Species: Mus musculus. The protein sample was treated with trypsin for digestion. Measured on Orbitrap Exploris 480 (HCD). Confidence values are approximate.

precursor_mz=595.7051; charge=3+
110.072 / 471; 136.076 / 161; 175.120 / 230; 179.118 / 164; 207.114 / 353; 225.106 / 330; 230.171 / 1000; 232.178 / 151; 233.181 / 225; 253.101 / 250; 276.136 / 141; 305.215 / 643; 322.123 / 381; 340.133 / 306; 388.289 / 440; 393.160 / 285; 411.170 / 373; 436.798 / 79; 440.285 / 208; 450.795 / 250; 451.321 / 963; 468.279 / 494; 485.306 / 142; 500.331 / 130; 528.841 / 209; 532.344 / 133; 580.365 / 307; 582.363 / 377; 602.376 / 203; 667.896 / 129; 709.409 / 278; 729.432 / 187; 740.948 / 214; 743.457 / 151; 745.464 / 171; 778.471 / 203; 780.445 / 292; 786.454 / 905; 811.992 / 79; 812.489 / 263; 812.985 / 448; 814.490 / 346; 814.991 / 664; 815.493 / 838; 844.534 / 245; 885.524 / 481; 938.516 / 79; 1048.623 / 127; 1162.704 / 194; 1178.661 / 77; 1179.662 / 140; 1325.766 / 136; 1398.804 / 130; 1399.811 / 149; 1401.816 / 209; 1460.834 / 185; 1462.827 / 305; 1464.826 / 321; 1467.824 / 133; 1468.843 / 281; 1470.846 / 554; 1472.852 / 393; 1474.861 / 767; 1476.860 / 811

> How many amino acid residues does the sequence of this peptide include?
It contains 7 residues.

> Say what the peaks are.
451.321 y_1 +K[+304.2071]; 582.363 y_2 +M; 729.432 y_3 +F; 786.454 y_4 +G; 885.524 y_5 +V; 468.279 b_1 +[+304.2071]-Y; 450.795 b_2^2 +K[+304.2071]; 500.331 b_3^2 +V; 528.841 b_4^2 +G; 602.376 b_5^2 +F; 667.896 b_6^2 +M; 440.285 a_1; 136.076 Y immonium; 305.215 cleaved tag

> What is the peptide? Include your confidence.
[+304.2071]-YK[+304.2071]VGFMK[+304.2071]
Confidence: 0.99